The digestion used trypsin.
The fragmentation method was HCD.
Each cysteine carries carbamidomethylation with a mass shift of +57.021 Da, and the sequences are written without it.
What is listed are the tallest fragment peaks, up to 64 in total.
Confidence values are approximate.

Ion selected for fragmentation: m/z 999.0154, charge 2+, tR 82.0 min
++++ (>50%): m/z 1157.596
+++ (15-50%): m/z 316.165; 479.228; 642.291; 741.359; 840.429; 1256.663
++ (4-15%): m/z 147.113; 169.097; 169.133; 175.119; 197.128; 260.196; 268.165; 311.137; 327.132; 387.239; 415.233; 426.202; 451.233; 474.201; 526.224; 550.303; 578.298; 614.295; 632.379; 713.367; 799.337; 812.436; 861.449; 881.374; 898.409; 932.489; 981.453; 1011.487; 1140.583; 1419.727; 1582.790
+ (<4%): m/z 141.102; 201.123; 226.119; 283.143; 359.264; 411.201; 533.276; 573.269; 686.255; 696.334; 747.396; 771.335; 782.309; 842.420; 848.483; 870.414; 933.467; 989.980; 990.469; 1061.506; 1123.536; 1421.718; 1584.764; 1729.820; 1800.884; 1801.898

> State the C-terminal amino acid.
It is lysine (K).

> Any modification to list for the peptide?
No modifications to list.

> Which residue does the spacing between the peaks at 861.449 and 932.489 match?
The gap is 71.040, which matches alanine (A), residue mass 71.037.

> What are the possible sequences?
1. VPAFYYVPQANDCLVLK (99%)

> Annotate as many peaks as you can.
- 141.102: int PA-28
- 147.113: y_1
- 169.097: int PA
- 169.133: a_2
- 197.128: b_2
- 226.119: int PQ
- 260.196: y_2
- 268.165: b_3
- 283.143: int FY-28
- 311.137: int FY
- 316.165: int PAF
- 327.132: int YY
- 359.264: y_3
- 387.239: a_4
- 411.201: int PQAN
- 415.233: b_4
- 426.202: int YYV
- 474.201: int FYY
- 479.228: int PAFY
- 526.224: int PQAND
- 550.303: a_5
- 573.269: int FYYV
- 578.298: b_5
- 632.379: y_5
- 642.291: int PAFYY
- 686.255: int PQANDC
- 713.367: a_6
- 741.359: b_6
- 812.436: a_7
- 840.429: b_7
- 861.449: y_7
- 932.489: y_8
- 1157.596: y_10
- 1256.663: y_11
- 1419.727: y_12
- 1582.790: y_13
- 1800.884: y_15
- 1801.898: y_15 13C

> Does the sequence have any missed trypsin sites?
None.